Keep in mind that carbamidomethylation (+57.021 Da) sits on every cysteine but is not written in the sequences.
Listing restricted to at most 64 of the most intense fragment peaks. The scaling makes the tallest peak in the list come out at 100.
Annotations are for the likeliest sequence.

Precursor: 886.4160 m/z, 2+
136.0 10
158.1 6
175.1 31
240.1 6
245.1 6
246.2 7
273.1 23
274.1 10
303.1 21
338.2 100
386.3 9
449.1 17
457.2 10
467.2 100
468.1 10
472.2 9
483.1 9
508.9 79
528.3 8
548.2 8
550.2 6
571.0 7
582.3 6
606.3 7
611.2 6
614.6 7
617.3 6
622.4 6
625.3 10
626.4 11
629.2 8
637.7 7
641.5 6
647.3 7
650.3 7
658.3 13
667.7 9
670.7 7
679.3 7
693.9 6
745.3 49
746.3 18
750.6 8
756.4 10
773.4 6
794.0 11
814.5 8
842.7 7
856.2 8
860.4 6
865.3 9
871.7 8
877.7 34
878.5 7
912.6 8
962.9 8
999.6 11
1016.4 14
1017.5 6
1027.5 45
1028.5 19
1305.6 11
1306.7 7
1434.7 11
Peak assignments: 175.1 is y1, 338.2 is y2, 467.2 is y3, 582.3 is y4, 745.3 is y5, 860.4 is y6, 1016.4 is y7, 508.9 is y7++, 658.3 is y10++, 693.9 is y11++, 750.6 is y12++, 814.5 is y13++, 273.1 is b3, 386.3 is b4, 457.2 is b5, 528.3 is b6, 641.5 is b7, 756.4 is b8, 912.6 is b9, 1027.5 is b10, 1305.6 is b12, 1434.7 is b13, 158.1 is y1-NH3, 449.1 is y3-H2O, 245.1 is a3, 877.7 is parent-H2O++, 136.0 is immonium Y, 468.1 is y3 isotope, 746.3 is y5 isotope, 1017.5 is y7 isotope, 1028.5 is b10 isotope, 1306.7 is b12 isotope
Top candidate: SGQIAALDRDYDEYR
Match confidence: 99%
PTMs: none; Chemical formula: C75H114N22O28; Calculated mass: 1770.8173 Da; Error: +0.1 ppm; Cleavages seen: 13 of 14; Precursor neutral mass: 1770.817 Da; Order not shown by the fragments: S1-G2

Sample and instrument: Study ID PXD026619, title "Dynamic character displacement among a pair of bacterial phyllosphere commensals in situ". The study's record names Rhizobium sp. Leaf68 and Sphingomonas sp. Leaf257. The proteins were cleaved with trypsin. The peptide ions were fragmented by HCD; the mass spectrometer was Orbitrap Fusion. The fragment scans are low resolution (about ±0.5 m/z).